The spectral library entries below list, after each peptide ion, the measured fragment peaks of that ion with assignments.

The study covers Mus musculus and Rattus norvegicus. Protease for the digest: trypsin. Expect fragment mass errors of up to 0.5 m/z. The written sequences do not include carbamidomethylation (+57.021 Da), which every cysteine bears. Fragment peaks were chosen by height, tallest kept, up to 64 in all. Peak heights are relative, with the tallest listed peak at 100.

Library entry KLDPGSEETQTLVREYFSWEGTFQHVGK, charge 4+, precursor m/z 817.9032
357.2 : 12 "b3"
715.4 : 15 "y6"
716.5 : 5 "y6 13C"
750.7 : 7
777.8 : 5
778.9 : 5
781.8 : 5
783.5 : 6
786.1 : 5
843.4 : 6
855.5 : 7 "y8-H2O"
856.4 : 10 "b8"
857.4 : 10
873.5 : 41 "y8"
874.6 : 21 "y8 13C"
875.5 : 7
890.0 : 6
903.8 : 5
915.1 : 8 "b16-H2O 2+"
920.5 : 7
924.3 : 14 "b16 2+"
925.1 : 8
946.6 : 5
948.4 : 7
965.9 : 25
967.6 : 9
971.8 : 100 "y25 3+"
972.6 : 19
980.2 : 9
981.0 : 8
984.3 : 15
985.6 : 16 "y16 2+"
986.7 : 5
988.9 : 11
989.8 : 20 "b25 3+"
997.8 : 24 "b17 2+"
998.6 : 13
1002.6 : 19 "y9"
1003.6 : 12 "y9 13C"
1004.4 : 5
1010.4 : 11
1013.8 : 5
1020.9 : 9
1023.0 : 21
1023.7 : 8
1032.0 : 8 "b18-H2O 2+"
1032.8 : 25
1033.7 : 5
1041.3 : 54 "b18 2+"
1042.3 : 21
1043.6 : 8
1048.2 : 9
1075.8 : 6
1092.7 : 9 "y18 2+"
1125.5 : 9
1126.3 : 6
1134.4 : 28 "b19 2+"
1135.2 : 13
1189.8 : 6
1198.9 : 14 "b20 2+ or y20-NH3 2+"
1227.4 : 6 "b21 2+"
1278.3 : 12
1356.0 : 8
1384.1 : 6
ID confidence: firm, 99%